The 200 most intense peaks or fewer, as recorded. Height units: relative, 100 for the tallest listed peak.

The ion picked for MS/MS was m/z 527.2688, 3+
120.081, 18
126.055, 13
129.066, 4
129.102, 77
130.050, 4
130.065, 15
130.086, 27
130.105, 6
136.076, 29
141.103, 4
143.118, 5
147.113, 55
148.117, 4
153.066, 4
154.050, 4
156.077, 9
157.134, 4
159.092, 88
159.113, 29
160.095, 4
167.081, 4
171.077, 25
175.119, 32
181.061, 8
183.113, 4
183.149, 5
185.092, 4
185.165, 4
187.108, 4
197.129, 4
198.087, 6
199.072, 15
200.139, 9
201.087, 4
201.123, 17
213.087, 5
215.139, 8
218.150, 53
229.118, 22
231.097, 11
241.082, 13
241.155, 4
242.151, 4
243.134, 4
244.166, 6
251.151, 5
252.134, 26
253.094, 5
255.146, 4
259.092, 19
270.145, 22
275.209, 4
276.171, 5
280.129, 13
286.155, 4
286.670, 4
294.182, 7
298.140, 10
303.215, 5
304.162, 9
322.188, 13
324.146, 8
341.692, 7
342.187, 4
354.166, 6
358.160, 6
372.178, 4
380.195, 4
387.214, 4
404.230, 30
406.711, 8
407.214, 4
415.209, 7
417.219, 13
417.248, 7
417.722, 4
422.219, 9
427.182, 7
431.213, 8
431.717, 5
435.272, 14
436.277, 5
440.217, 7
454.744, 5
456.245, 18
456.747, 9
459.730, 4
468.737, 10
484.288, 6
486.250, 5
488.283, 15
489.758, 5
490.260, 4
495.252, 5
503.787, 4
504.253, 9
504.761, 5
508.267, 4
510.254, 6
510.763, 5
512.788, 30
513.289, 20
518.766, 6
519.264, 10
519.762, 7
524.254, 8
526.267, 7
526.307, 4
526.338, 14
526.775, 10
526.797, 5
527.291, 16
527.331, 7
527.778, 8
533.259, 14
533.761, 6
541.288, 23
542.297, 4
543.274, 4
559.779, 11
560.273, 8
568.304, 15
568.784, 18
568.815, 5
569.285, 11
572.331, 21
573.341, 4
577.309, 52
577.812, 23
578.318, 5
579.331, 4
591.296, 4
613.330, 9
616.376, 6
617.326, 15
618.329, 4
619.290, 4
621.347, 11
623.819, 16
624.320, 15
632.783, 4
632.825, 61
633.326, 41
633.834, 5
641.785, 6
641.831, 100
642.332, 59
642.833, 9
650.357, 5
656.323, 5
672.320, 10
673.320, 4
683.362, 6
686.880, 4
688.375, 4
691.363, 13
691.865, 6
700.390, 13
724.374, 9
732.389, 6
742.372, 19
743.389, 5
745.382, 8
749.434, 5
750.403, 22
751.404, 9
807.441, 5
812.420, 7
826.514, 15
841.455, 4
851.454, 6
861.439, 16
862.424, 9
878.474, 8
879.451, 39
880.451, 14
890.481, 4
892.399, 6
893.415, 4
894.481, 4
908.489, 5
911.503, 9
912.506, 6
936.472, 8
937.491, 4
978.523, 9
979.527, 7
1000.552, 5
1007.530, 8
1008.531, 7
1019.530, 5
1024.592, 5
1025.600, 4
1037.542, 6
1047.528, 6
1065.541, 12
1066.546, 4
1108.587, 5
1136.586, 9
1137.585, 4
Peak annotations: y1 +K = 147.113 | y2 +A = 218.150 | y3 +W = 404.230 | y4 +H = 541.288 | y6 +RD = 812.420 | y6²⁺ = 406.711 | y7²⁺ +V = 456.245 | y8²⁺ +I = 512.788 | y9²⁺ +E = 577.309 | y10²⁺ +E = 641.831 | y11²⁺ +V = 691.363 | y12³⁺ +S = 490.260 | b2 +(pyro)-QS = 199.072 | b3 +V = 298.140 | b4 +E = 427.182 | y1-H2O = 129.102 | y1-NH3 = 130.086 | y2-H2O = 200.139 | y2-NH3 = 201.123 | y8-H2O²⁺ = 503.787 | y9-NH3 = 1136.586 | y9-H2O²⁺ = 568.304 | y10-H2O²⁺ = 632.825 | b2-H2O = 181.061 | b3-H2O = 280.129 | a2 = 171.077 | a3 = 270.145 | internal-SV-CO = 159.113 | internal-SV = 187.108 | internal-EI-CO = 215.139 | internal-VE = 229.118 | internal-EE-CO = 231.097 | internal-EE-H2O = 241.082 | internal-EI = 243.134 | internal-DH = 253.094 | internal-EE = 259.092 | internal-HW = 324.146 | internal-EEI-H2O = 354.166 | internal-VEE = 358.160 | internal-EEI = 372.178 | internal-IVRD = 484.288 | imm W = 159.092 | y1 iso1 = 148.117 | imm W iso1 = 160.095 | y6²⁺ iso1 = 407.214 | y7²⁺ iso1 = 456.747 | y8²⁺ iso1 = 513.289 | y4 iso1 = 542.297 | y9²⁺ iso1 = 577.812 | y9²⁺ iso2 = 578.318 | y10-H2O²⁺ iso1 = 633.326 | y10²⁺ iso1 = 642.332 | y10²⁺ iso2 = 642.833 | y11²⁺ iso1 = 691.865 | y9-NH3 iso1 = 1137.585
Top candidate: (pyro)-QSVEEIVRDHWAK
Confidence in the match: 0.99
Close rivals: nothing close
Molecular formula: C70H106N20O22 | Matched intensity: 50% | Source protein: Phosphoglucomutase-like protein 5 (PGM5, Q15124) | Location: 412-424 | Protein's organism: Homo sapiens | Order not fixed by the main ion series: R8-D9

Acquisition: In terms of species, the sample is from Homo sapiens. Sample details: clinical group: histologically normal; time: fetal; material: gut; extract: basic reversed-phase peptide fractionation; method: basic reversed-phase fractionation, LTQ Orbitrap Elite; fraction: 21. Enzymatic digestion was performed using trypsin. Fragmentation | HCD.